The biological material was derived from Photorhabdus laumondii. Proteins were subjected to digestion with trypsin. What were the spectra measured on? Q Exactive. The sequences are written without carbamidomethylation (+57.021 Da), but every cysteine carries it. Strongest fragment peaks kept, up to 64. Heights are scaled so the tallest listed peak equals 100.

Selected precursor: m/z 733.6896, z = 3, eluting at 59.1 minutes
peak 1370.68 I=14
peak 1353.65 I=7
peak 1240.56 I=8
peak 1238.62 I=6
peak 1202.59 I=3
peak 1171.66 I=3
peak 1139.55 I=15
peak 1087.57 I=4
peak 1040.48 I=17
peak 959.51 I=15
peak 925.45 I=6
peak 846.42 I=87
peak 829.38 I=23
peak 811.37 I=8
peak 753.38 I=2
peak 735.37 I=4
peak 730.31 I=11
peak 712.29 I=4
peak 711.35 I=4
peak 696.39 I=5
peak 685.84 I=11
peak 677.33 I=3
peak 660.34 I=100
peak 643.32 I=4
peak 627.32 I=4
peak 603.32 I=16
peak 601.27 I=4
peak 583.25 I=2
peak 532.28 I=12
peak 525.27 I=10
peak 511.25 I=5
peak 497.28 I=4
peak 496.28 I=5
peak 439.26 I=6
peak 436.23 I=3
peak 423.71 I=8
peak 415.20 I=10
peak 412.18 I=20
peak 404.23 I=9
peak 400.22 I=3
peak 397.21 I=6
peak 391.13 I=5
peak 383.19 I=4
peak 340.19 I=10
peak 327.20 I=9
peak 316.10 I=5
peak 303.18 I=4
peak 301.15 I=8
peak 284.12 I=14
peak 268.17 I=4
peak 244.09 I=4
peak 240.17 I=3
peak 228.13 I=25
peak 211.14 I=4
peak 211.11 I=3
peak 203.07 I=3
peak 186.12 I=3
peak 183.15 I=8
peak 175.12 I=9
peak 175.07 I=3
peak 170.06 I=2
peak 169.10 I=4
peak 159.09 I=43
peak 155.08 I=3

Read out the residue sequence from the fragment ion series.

Precursor m/z = 733.6896, charge = 3+, neutral mass = 2198.047 Da.

Starting from water plus a proton (19.018), the y series reads from the C-terminus:
y1 175.12: +156.10 = R
y2 303.18: +128.06 = Q
y3 404.23: +101.05 = T
y4 532.28: +128.05 = Q
y5 603.32: +71.04 = A
y6 660.34: +57.02 = G
y7 846.42: +186.08 = W
y8 959.51: +113.09 = L/I
y9 1087.57: +128.06 = Q
y10 1202.59: +115.02 = D
y12 1370.68: +168.09 = a gap that may be A + P (this step gives no order)
Between the last y ion and the whole peptide (MH+): 828.37 = a gap that this step does not resolve

From a start of one proton (1.007), the b ions read from the N-terminal end:
b2 203.07: +202.06 = a gap that may be A + M, or D + S (this step gives no order)
b4 391.13: +188.06 = a gap that may be G + M, or S + T (this step gives no order)
b6 601.27: +210.14 = a gap that may be L/I + P (this step gives no order)
b7 730.31: +129.04 = E
b8 829.38: +99.07 = V
b? 1240.56: +411.18 = a gap that this step does not resolve
b? 1353.65: +113.09 = L/I

The steps fix [202.06][188.06][210.14]EV[168.09]DQLWGAQTQR, where a mass stands for residues that they leave open. Each L may be isoleucine.

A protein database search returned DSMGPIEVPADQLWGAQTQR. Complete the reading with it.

202.06: DS, 202.059 by calculation
188.06: MG, 188.062 by calculation
210.14: PI, 210.137 by calculation
168.09: PA, 168.090 by calculation
The peptide's calculated mass is 2198.043 Da.

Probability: 99%
Peak labels: {"internal GP": 155.08, "immonium W": 159.09, "internal PA": 169.10, "a2": 175.07, "y1": 175.12, "internal PI-CO": 183.15, "b2": 203.07, "internal PI": 211.14, "internal DQ": 244.09, "internal GPI": 268.17, "internal PAD": 284.12, "internal AQT": 301.15, "y2": 303.18, "b3-H2O": 316.10, "internal PIE": 340.19, "internal VPAD": 383.19, "b4": 391.13, "internal GPIE": 397.21, "y3": 404.23, "internal PADQ": 412.18, "y7-NH3(2+)": 415.20, "y7(2+)": 423.71, "internal PIEV": 439.26, "internal PADQL": 525.27, "y4": 532.28, "b6-H2O": 583.25, "b6": 601.27, "y5": 603.32, "y6-NH3": 643.32, "y6": 660.34, "y12-NH3(2+)": 677.33, "y12(2+)": 685.84, "internal PADQLW": 711.35, "b7-H2O": 712.29, "b7": 730.31, "y13(2+)": 735.37, "b8-H2O": 811.37, "b8": 829.38, "y7": 846.42, "y8": 959.51, "y9": 1087.57, "y10": 1202.59, "b12": 1240.56, "b13": 1353.65, "y12": 1370.68}